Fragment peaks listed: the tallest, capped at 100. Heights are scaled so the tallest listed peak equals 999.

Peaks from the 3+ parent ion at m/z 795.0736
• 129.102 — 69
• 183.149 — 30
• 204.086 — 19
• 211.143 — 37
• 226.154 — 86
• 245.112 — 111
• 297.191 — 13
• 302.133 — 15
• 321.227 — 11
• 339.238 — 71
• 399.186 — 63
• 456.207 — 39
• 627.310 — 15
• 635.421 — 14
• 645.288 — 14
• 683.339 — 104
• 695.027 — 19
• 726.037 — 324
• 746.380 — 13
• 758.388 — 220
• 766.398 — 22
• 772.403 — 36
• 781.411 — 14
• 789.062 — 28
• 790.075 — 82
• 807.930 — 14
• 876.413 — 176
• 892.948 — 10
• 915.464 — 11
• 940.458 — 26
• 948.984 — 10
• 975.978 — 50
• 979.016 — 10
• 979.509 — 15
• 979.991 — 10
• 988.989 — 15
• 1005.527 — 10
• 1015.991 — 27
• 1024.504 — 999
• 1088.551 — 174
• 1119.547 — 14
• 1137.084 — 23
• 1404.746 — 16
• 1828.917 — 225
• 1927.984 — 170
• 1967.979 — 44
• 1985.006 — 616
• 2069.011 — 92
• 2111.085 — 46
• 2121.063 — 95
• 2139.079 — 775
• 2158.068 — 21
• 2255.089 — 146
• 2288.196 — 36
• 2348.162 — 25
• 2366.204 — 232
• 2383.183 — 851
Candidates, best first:
  KWTEYRVWVRAHTDVGPGPE - strong
PTMs: none
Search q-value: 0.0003
Observed mass: 2382.199 Da
Order taken from the database: E4-R10, A11-D14, P19-E20
What each peak is: y2 (245.112) | y3 (302.133) | y4 (399.186) | y5 (456.207) | y17 (1967.979) | y18 (2069.011) | y19 (2255.089) | b10 (1404.746) | b14 (1828.917) | b15 (1927.984) | b16 (1985.006) | b18 (2139.079) | y17-17^2 (975.978) | b18-18 (2121.063) | a18 (2111.085) | parent-18^3 (789.062) | parent (2383.183)

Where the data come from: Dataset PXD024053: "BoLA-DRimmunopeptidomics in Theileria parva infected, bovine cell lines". The sample was prepared from Bos taurus. The spectra come from peptides that were not subjected to protease digestion.